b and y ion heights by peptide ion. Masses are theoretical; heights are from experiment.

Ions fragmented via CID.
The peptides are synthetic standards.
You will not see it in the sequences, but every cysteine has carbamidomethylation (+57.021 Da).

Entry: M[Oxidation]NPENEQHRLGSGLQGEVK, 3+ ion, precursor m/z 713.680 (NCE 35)
216.626[1] (y4(2+))
246.181[2] (y2)
262.086[3] (b2)
337.198[1] (y6(2+))
359.138[1] (b3)
375.224[1] (y3)
409.224[1] (y8(2+))
432.245[1] (y4)
488.181[1] (b4)
494.277[1] (y10(2+))
560.304[1] (y5)
572.328[3] (y11(2+))
576.746[3] (b9(2+))
602.224[1] (b5)
633.288[2] (b10(2+))
640.857[3] (y12(2+))
661.799[2] (b11(2+))
673.388[2] (y6)
704.886[7] (y13(2+))
705.315[2] (b12(2+))
730.409[1] (y7)
731.266[1] (b6)
733.826[1] (b13(2+))
769.408[3] (y14(2+))
790.368[1] (b14(2+))
817.441[5] (y8)
826.429[9] (y15(2+))
854.397[2] (b15(2+))
859.325[1] (b7)
874.463[3] (y9)
882.908[2] (b16(2+))
890.950[6] (y16(2+))
939.477[100] (y17(2+))
947.429[19] (b17(2+))
987.547[2] (y10)
996.963[9] (b18(2+))
1152.485[1] (b9)
1265.569[1] (b10)
1280.707[1] (y12)
1322.591[1] (b11)
1408.766[1] (y13)
1409.623[1] (b12)
1579.728[1] (b14)

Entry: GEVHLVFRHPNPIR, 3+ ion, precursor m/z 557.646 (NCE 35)
175.119[6] (y1)
187.071[4] (b2)
193.132[1] (y3(2+))
212.103[3] (b4(2+))
250.153[1] (y4(2+))
286.140[2] (b3)
288.203[3] (y2)
298.679[18] (y5(2+))
318.179[1] (b6(2+))
367.209[4] (y6(2+))
385.256[16] (y3)
423.199[14] (b4)
445.259[8] (y7(2+))
469.764[9] (b8(2+))
499.299[7] (y4)
518.794[32] (y8(2+))
536.283[17] (b5)
538.293[13] (b9(2+))
568.328[71] (y9(2+))
586.820[2] (b10(2+))
596.352[33] (y5)
624.870[100] (y10(2+))
635.351[11] (b6)
643.841[8] (b11(2+))
692.368[6] (b12(2+))
693.399[47] (y11(2+))
733.410[13] (y6)
742.933[35] (y12(2+))
748.910[20] (b13(2+))
782.420[3] (b7)
807.455[1] (y13(2+))
889.511[2] (y7)
938.521[3] (b8)
1075.580[12] (b9)
1135.648[1] (y9)
1172.632[1] (b10)
1286.675[1] (b11)

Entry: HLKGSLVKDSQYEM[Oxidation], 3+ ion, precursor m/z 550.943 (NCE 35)
166.053[4] (y1)
190.126[1] (b3(2+))
251.150[2] (b2)
262.153[1] (b5(2+))
295.096[2] (y2)
318.695[1] (b6(2+))
368.229[2] (b7(2+))
379.245[1] (b3)
432.277[6] (b8(2+))
436.267[1] (b4)
458.159[8] (y3)
489.790[4] (b9(2+))
508.224[1] (y8(2+))
523.299[3] (b5)
533.306[3] (b10(2+))
564.766[1] (y9(2+))
586.218[1] (y4)
597.336[11] (b11(2+))
608.282[1] (y10(2+))
636.383[1] (b6)
673.250[1] (y5)
678.867[34] (b12(2+))
700.840[1] (y12(2+))
735.451[8] (b7)
743.388[100] (b13(2+))
757.382[1] (y13(2+))
788.277[1] (y6)
863.546[1] (b8)
916.372[2] (y7)
978.573[1] (b9)
1015.440[1] (y8)
1065.605[1] (b10)
1128.524[1] (y9)
1193.664[1] (b11)

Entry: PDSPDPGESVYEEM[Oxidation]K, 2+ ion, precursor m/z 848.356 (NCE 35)
294.148[2] (y2)
300.119[14] (b3)
397.172[2] (b4)
423.191[2] (y3)
451.202[1] (y7(2+))
512.199[48] (b5)
515.724[1] (y8(2+))
544.234[1] (y9(2+))
552.233[4] (y4)
592.761[10] (y10(2+))
609.251[1] (b6)
650.274[1] (y11(2+))
698.800[11] (y12(2+))
715.297[10] (y5)
742.316[26] (y13(2+))
795.316[7] (b8)
799.830[1] (y14(2+))
814.365[3] (y6)
882.348[2] (b9)
901.397[12] (y7)
981.416[4] (b10)
1030.440[2] (y8)
1087.461[2] (y9)
1144.479[3] (b11)
1184.514[100] (y10)
1273.522[3] (b12)
1299.541[3] (y11)
1396.594[9] (y12)
1402.564[3] (b13)
1483.626[2] (y13)
1549.600[1] (b14)
1598.653[1] (y14)

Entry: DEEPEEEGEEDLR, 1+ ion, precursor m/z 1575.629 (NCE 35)
532.273[4] (y4)
600.215[1] (b5)
661.315[1] (y5)
718.337[21] (y6)
729.257[1] (b6)
847.379[14] (y7)
858.300[1] (b7)
915.321[5] (b8)
976.422[19] (y8)
1044.364[1] (b9)
1105.464[1] (y9)
1173.407[1] (b10)
1202.517[83] (y10)
1288.434[1] (b11)
1331.560[26] (y11)
1401.518[1] (b12)
1460.602[100] (y12)

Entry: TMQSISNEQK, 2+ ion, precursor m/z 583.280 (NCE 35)
233.095[19] (b2)
275.171[5] (y2)
303.148[2] (y5(2+))
361.154[19] (b3)
403.206[1] (y7(2+))
404.214[6] (y3)
448.186[13] (b4)
467.235[52] (y8(2+))
518.257[23] (y4)
561.270[64] (b5)
605.289[100] (y5)
648.302[7] (b6)
718.373[16] (y6)
762.345[3] (b7)
805.405[70] (y7)
891.388[10] (b8)
933.464[65] (y8)
1019.446[13] (b9)
1064.504[1] (y9)